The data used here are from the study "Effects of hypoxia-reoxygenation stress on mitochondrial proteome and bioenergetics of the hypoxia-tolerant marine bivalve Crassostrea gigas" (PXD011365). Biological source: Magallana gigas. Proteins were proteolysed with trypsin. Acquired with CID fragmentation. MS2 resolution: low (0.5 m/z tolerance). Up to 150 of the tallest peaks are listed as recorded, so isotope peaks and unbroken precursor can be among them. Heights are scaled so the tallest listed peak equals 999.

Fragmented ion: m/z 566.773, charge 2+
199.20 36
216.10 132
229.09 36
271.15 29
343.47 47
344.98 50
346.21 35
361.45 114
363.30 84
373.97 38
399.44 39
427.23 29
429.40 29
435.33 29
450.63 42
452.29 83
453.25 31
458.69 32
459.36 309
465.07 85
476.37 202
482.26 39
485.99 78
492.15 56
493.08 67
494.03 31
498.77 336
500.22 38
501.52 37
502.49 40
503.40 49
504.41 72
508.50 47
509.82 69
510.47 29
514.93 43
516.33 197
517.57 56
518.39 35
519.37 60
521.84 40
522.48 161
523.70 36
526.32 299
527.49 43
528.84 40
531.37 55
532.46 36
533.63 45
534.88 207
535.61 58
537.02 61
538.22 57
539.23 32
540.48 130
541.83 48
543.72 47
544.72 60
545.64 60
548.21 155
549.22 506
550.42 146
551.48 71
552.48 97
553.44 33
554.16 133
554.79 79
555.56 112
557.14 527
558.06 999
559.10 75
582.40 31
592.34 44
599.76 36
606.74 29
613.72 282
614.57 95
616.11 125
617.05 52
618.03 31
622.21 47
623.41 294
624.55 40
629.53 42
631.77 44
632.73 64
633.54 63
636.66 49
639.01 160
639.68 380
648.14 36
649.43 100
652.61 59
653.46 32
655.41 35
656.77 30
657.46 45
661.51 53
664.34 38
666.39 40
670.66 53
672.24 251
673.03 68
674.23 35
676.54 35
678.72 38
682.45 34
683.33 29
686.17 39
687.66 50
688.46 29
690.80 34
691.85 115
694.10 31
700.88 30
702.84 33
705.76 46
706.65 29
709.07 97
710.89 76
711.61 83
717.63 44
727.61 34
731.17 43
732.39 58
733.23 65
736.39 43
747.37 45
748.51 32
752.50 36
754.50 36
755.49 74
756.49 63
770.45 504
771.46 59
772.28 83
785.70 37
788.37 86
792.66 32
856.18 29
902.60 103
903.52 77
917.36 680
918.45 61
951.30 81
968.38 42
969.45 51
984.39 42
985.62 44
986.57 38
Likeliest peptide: TNM(+15.99)FFDTIK - 0.99
Modified residues: oxidation on M3
Molecular formula: C51H77N11O16S
Calculated mass: 1131.5270 Da
Matched intensity: 27%
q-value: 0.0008
Protein match: glycine dehydrogenase (aminomethyl-transferring) (CGI_10021361, K1RG52)
Location: 447-455
Taxon: Magallana gigas
Measured neutral mass: 1131.531 Da
Order not fixed by the main ion series: T7-K9
Ions assigned:
199.20 b2-NH3
216.10 b2
363.30 b3
459.36 y7++
476.37 y4
516.33 y8++
558.06 precursor-H2O++
623.41 y5
624.55 y5 isotope
770.45 y6
771.46 y6 isotope
772.28 b6
917.36 y7
918.45 y7 isotope
969.45 b8-NH3